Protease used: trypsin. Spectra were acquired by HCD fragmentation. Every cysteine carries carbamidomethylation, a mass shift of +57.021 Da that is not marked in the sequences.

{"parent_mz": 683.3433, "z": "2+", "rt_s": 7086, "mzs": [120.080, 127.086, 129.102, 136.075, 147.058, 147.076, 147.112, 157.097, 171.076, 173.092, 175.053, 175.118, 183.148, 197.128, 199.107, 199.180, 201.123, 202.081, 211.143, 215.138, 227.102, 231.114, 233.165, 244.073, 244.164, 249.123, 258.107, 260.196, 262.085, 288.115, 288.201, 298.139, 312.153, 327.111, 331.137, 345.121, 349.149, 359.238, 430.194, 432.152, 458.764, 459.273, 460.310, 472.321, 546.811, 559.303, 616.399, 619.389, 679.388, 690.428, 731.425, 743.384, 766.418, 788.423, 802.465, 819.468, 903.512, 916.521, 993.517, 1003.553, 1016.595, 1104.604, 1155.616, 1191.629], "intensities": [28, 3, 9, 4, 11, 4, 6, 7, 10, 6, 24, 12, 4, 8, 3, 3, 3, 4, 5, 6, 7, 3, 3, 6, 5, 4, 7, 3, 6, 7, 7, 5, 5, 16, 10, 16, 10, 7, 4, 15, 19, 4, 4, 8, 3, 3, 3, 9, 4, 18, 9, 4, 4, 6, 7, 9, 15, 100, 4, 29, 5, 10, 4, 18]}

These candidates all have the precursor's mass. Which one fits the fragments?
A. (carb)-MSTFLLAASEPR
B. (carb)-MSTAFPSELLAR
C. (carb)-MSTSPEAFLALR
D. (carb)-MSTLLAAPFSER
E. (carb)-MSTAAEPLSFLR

C, which is (carb)-MSTSPEAFLALR. For the b and y ions, the match counts are 6 for A, 8 for B, 14 for C, 6 for D and 7 for E.

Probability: 99%
Assignments: 175.118 = y1; 288.201 = y2; 359.238 = y3; 472.321 = y4; 619.389 = y5; 690.428 = y6; 819.468 = y7; 916.521 = y8; 458.764 = y8++; 1003.553 = y9; 1104.604 = y10; 1191.629 = y11; 175.053 = b1; 262.085 = b2; 244.073 = b2-H2O; 345.121 = b3-H2O; 432.152 = b4-H2O; 147.058 = a1; 199.107 = PE-CO internal; 227.102 = PE internal; 298.139 = PEA internal; 120.080 = imm. F